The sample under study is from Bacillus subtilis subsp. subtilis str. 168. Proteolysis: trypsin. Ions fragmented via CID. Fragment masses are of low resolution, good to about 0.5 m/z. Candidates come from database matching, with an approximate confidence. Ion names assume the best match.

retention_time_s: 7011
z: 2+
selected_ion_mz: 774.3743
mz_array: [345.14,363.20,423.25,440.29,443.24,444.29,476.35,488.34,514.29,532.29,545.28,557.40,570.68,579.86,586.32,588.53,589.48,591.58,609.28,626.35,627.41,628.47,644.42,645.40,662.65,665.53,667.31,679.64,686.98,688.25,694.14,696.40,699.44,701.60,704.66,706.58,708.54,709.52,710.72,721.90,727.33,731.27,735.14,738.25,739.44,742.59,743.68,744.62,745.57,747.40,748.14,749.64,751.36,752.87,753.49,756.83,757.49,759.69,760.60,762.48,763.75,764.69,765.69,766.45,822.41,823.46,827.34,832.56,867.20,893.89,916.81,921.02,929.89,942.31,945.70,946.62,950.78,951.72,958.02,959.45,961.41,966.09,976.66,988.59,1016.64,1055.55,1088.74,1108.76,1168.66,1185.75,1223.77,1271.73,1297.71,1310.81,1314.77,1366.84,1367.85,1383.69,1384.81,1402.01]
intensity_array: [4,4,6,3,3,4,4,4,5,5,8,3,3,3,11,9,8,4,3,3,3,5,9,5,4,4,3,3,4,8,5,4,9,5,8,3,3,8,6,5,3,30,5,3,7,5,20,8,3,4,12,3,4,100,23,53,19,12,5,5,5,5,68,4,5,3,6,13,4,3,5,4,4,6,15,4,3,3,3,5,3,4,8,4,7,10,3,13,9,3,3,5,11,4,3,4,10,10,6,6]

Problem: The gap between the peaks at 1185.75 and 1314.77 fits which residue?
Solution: Spacing 129.02 -> glutamate (E), residue mass 129.04.

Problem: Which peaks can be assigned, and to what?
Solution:
ion	m/z
y_4	476.35
y_5 +L	589.48
y_6 +D	704.66
y_7 +Q	832.56
y_8 +L	945.70
y_9 +Y	1108.76
y_10 +D	1223.77
y_11 +S	1310.81
y_12 +G	1367.85
b_4	440.29
b_8	959.45
b_10 +LL	1185.75
b_11 +E	1314.77
b_5-NH3	586.32
b_6-NH3	699.44
b_9-NH3	1055.55
b_10-NH3	1168.66
b_11-NH3	1297.71
b_12-H2O	1383.69
prec-H2O²⁺	765.69
y_8 isotope	946.62

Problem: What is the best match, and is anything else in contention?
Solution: [Carbamyl]-HGSDYLQDLLESK, 0.90